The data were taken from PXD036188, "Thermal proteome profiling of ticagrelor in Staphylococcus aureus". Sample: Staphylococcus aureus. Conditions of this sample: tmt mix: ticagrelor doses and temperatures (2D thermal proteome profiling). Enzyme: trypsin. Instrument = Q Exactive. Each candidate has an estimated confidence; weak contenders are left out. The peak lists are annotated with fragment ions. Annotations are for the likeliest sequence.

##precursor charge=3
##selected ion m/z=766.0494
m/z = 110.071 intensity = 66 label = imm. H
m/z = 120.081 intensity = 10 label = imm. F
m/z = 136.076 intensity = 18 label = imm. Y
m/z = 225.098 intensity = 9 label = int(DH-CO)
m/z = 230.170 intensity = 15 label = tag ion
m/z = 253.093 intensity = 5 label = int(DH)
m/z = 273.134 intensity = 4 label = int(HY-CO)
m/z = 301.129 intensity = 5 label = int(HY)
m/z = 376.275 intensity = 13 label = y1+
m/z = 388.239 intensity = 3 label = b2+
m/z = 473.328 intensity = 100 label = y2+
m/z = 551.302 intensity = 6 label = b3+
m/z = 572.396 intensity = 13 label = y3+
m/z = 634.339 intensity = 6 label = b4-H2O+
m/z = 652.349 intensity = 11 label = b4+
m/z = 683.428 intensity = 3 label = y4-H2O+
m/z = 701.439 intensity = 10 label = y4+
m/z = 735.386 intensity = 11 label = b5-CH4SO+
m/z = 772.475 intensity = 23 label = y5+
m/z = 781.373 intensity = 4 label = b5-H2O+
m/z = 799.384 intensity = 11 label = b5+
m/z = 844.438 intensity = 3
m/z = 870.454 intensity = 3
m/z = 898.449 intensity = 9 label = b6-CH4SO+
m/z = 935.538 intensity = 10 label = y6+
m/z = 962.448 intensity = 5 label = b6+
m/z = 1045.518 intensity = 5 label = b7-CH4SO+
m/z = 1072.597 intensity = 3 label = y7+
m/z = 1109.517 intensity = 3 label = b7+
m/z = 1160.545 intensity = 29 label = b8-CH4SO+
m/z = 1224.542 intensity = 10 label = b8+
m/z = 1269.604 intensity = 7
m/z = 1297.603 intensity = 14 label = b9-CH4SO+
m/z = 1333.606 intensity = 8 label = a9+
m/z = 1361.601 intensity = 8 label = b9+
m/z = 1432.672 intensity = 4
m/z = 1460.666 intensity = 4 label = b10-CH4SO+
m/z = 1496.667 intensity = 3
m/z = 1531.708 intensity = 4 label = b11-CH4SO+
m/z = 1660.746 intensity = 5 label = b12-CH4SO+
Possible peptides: {"[TMT6plex]-GTYTM[Oxidation]YFDHYAEVPK[TMT6plex]": "almost certain, 99%"}
Modifications: a TMT 6/10/11-plex tag on the N-terminus, oxidation on M5 and a TMT 6/10/11-plex tag on K15; Chemical formula: C101[13C]8H156N20[15N]2O30S; Calculated monoisotopic mass: 2295.1288 Da; Precursor mass error: -1.0 ppm; Cleavages seen: 13 of 14